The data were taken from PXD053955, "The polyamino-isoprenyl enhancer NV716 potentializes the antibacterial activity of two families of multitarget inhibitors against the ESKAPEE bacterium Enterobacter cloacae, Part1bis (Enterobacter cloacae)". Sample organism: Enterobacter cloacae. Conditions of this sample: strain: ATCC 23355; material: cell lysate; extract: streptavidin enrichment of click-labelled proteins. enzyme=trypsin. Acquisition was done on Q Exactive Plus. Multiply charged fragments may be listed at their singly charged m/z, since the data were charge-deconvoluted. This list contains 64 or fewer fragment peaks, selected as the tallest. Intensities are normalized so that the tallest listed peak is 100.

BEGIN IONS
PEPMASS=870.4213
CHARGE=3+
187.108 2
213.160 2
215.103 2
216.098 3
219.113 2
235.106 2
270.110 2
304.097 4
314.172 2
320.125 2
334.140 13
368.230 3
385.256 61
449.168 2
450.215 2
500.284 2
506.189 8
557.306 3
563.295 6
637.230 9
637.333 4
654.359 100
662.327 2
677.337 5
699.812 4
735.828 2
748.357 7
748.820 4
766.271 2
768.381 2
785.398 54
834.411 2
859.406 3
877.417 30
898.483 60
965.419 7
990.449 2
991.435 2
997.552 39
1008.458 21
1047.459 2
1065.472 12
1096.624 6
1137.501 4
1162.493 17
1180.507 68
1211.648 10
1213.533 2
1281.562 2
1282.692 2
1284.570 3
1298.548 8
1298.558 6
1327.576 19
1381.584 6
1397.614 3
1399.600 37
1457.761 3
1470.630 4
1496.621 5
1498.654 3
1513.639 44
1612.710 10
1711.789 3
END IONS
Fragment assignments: int. DV-CO (187.108), int. VL (213.160), int. DV (215.103), b_2 (216.098), int. FA (219.113), int. PGD (270.110), int. MGD (304.097), int. DVV (314.172), int. GDF (320.125), int. DFA (334.140), y_3-NH3 (368.230), y_3 (385.256), int. DFAD (449.168), b_4 (450.215), y_4 (500.284), y_5 (557.306), b_5 (563.295), y_6-NH3 (637.333), y_6 (654.359), int. PHINAE (662.327), b_6 (677.337), b_13++ (699.812), y_7 (785.398), b_8-H2O (859.406), b_8 (877.417), y_8 (898.483), b_9-H2O (990.449), b_9-NH3 (991.435), y_9 (997.552), b_9 (1008.458), b_10 (1065.472), y_10 (1096.624), b_11-H2O (1162.493), b_11 (1180.507), y_11 (1211.648), y_12 (1282.692), b_12 (1327.576), b_13-NH3 (1381.584), b_14-NH3 (1496.621), b_14 (1513.639), b_15 (1612.710), b_16 (1711.789)
Match: (carb)-ATPHINAEMGDFADVVLMPGDPLR (confidence 70%)
Neutral mass: 2608.242 Da